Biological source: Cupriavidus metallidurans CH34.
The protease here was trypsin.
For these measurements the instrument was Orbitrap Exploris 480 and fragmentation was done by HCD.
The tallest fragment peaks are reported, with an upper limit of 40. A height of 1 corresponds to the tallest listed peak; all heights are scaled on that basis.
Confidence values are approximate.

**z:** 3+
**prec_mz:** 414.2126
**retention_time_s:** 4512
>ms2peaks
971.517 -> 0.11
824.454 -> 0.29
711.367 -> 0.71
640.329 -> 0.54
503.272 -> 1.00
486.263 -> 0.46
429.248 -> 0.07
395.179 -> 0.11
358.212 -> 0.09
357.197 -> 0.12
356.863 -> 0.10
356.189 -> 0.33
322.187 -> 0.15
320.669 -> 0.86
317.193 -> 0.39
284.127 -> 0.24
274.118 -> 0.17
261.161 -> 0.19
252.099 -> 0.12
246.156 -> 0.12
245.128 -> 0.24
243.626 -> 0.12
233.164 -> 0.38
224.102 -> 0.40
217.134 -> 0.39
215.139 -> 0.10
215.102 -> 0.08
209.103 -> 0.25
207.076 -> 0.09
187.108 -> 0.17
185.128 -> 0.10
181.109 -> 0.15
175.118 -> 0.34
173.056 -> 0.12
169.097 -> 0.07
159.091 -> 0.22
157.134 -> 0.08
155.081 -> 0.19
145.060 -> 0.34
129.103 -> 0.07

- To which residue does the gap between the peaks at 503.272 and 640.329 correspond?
  Subtraction gives 137.057, which matches the residue mass of histidine (H) (137.059).

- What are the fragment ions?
  145.060 (a2+); 155.081 (int. GP); 157.134 (int. LA-CO); 159.091 (immonium W); 173.056 (b2+); 175.118 (y1+); 181.109 (int. AH-CO); 185.128 (int. LA); 209.103 (int. AH); 217.134 (int. PF-CO); 233.164 (int. FL-CO); 243.626 (y4-NH3++); 245.128 (int. PF); 246.156 (y2+); 252.099 (b3-H2O+); 261.161 (int. FL); 317.193 (y3+); 320.669 (y5++); 322.187 (int. LAH); 356.189 (y6++); 356.863 (y9+++); 357.197 (y9+++ M+1); 358.212 (int. PFL); 429.248 (int. PFLA); 486.263 (y8++); 503.272 (y4+); 640.329 (y5+); 711.367 (y6+); 824.454 (y7+); 971.517 (y8+)

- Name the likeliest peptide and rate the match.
  DGPFLAHWAAR - confident